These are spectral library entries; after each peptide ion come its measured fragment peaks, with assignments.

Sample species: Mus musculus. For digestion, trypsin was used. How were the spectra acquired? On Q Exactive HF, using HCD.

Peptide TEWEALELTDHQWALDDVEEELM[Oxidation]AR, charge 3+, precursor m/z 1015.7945
120.080 <10>; 130.065 <23>; 132.081 <10>; 140.070 <6>; 141.101 <6>; 159.091 <100> W immonium; 169.096 <24>; 175.119 <25> y1
199.181 <18>; 201.122 <11>; 203.102 <39> a2; 216.101 <10>; 227.174 <17>; 231.097 <33> b2; 243.134 <6>; 288.135 <8>
288.201 <14>; 296.195 <15>; 299.103 <10>; 304.973 <13>; 314.206 <13>; 316.127 <19>; 316.164 <28>; 326.170 <15>
347.227 <12>; 387.166 <18> internal WEA; 393.188 <6> y3; 397.206 <17>; 417.174 <13> b3; 506.275 <6> y4; 544.275 <39>; 571.318 <6> y5-CH4SO
617.254 <5> b5; 635.316 <11> y5; 687.371 <11>; 700.361 <6> y6-CH4SO; 764.349 <18> y6; 829.403 <19> y7-CH4SO; 889.462 <27>; 893.399 <25> y7
928.469 <5> y8-CH4SO; 960.504 <26>; 961.483 <6>; 992.468 <12> y8; 1043.491 <16> y9-CH4SO; 1060.486 <10>; 1073.584 <18>; 1094.523 <10>
1107.489 <12> y9; 1144.610 <6>; 1147.513 <35>; 1158.517 <17> y19(2+); 1215.566 <5>; 1222.521 <19> y10; 1258.644 <9>; 1260.603 <15>
1271.600 <10> y11-CH4SO; 1335.598 <12> y11; 1342.642 <15> y12-CH4SO; 1375.624 <30>; 1406.631 <13> y12; 1488.698 <5>; 1592.707 <11> y13; 1803.873 <12>
Conf.: 99%

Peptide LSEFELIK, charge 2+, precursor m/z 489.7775
120.081 <82> F immonium; 125.107 <14>; 128.107 <6>; 129.102 <42> y1-H2O; 130.086 <38> y1-NH3; 136.075 <23>; 147.112 <70> y1; 155.117 <14>
171.076 <6>; 173.128 <78> a2; 175.071 <7>; 175.119 <19>; 183.113 <22> b2-H2O; 183.149 <6>; 189.086 <13> internal SE-CO; 197.127 <6>
199.071 <14> internal SE-H2O; 199.180 <12> internal LI-CO; 201.123 <45> b2; 207.112 <9>; 215.139 <12> internal EL-CO; 217.080 <26> internal SE; 227.065 <8>; 227.174 <6> internal LI
229.117 <7>; 231.113 <17>; 242.185 <8> y2-H2O; 243.133 <25> internal EL; 249.123 <21> internal EF-CO; 259.108 <21> internal EF-H2O; 260.196 <53> y2; 277.118 <73> internal EF
312.153 <12> b3-H2O; 322.184 <6>; 346.139 <9> internal SEF-H2O; 364.150 <24> internal SEF; 373.280 <38> y3; 374.133 <6>; 375.231 <5>; 388.149 <22> internal EFE-H2O
390.201 <49> internal FEL; 406.160 <44> internal EFE; 465.194 <10>; 473.237 <5>; 475.181 <22>; 484.311 <8> y4-H2O; 493.191 <58> internal SEFE; 501.235 <8>
502.321 <27> y4; 503.175 <8>; 519.243 <21> internal EFEL; 560.268 <5>; 561.252 <7>; 578.279 <17> a5; 588.266 <18> b5-H2O; 606.276 <38> b5
649.390 <44> y5; 719.360 <6> b6; 752.358 <5>; 760.419 <9> y6-H2O; 778.431 <47> y6; 847.451 <8> y7-H2O; 865.463 <100> y7; 875.443 <6>
Conf.: 99%

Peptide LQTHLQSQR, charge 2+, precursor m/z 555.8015
129.102 <14>; 130.086 <4>; 131.117 <26>; 143.399 <3>; 147.112 <5>; 151.423 <4>; 175.119 <11> y1; 176.117 <3>
214.119 <5>; 227.535 <4>; 239.113 <15>; 242.148 <15> b2; 244.165 <19>; 304.968 <15>; 341.217 <61>; 342.220 <100>
390.209 <5> y3; 438.253 <3>; 440.231 <3>; 518.266 <24> y4; 631.346 <27> y5; 671.621 <4>; 768.409 <16> y6; 869.456 <21> y7
Conf.: 99%

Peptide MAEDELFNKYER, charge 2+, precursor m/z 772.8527
120.081 <15> F immonium; 129.102 <41>; 130.068 <25>; 130.086 <17>; 136.075 <46> Y immonium; 147.112 <31>; 155.117 <9>; 157.133 <23>
159.091 <31>; 173.092 <12> internal AE-CO; 173.127 <8>; 175.090 <71> a2; 175.118 <49> y1; 183.113 <12>; 185.127 <14>; 187.086 <8>
200.139 <95>; 201.087 <19> internal AE; 201.122 <13>; 203.084 <49> b2; 216.133 <9>; 228.133 <100>; 234.144 <37>; 245.076 <22> internal ED
254.149 <14>; 288.201 <17>; 304.162 <12> y2; 316.113 <15> internal AED; 332.126 <14> b3; 341.217 <57>; 347.226 <9>; 358.157 <10> internal DEL
374.118 <10> internal EDE; 427.159 <46>; 445.153 <11> internal AEDE; 447.153 <16> b4; 467.223 <25> y3; 512.242 <9>; 540.242 <11>; 545.744 <10>
551.264 <9>; 595.318 <16> y4; 607.290 <13> y9(2+); 671.817 <11> y10(2+); 692.337 <11> y5-NH3; 707.338 <17> y11(2+); 709.359 <46> y5; 763.344 <42>
822.380 <8>; 823.384 <13>; 856.427 <84> y6; 923.459 <9>; 969.511 <54> y7; 993.454 <10>; 1031.539 <9>; 1072.472 <9>
1090.487 <70>; 1098.551 <30> y8; 1146.565 <9>; 1203.577 <15>; 1213.582 <48> y9; 1316.662 <11>; 1342.627 <34> y10; 1413.662 <16> y11
Conf.: 99%